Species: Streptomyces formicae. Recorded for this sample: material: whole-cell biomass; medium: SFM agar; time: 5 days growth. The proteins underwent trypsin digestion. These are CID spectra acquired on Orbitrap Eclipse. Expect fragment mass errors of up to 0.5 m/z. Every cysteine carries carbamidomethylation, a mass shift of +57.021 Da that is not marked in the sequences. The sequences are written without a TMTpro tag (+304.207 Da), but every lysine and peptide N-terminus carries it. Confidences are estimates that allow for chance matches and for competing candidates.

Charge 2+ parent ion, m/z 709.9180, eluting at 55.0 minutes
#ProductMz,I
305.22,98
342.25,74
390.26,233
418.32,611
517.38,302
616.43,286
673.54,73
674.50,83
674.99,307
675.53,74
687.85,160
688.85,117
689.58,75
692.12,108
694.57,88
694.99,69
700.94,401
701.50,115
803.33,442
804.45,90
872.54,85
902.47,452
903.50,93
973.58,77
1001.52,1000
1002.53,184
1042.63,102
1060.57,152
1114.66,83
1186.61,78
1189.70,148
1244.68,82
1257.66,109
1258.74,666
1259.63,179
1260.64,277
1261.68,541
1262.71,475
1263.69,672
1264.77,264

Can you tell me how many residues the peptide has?
Residues: 12.

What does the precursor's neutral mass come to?
(m/z − 1.00728) × 2 = 1417.821 Da.

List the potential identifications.
IVVGGAATSPSR, probability 0.99

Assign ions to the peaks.
1001.52: y11, 418.32: b1, 902.47: y10, 803.33: y9, 700.94: p-H2O++, 517.38: b2, 616.43: b3, 390.26: a1, 1002.53: y11 iso1, 1060.57: b9, 1042.63: b9-H2O, 903.50: y10 iso1, 804.45: y9 iso1, 872.54: b7, 1244.68: b11, 973.58: b8, 342.25: y3-NH3, 673.54: b4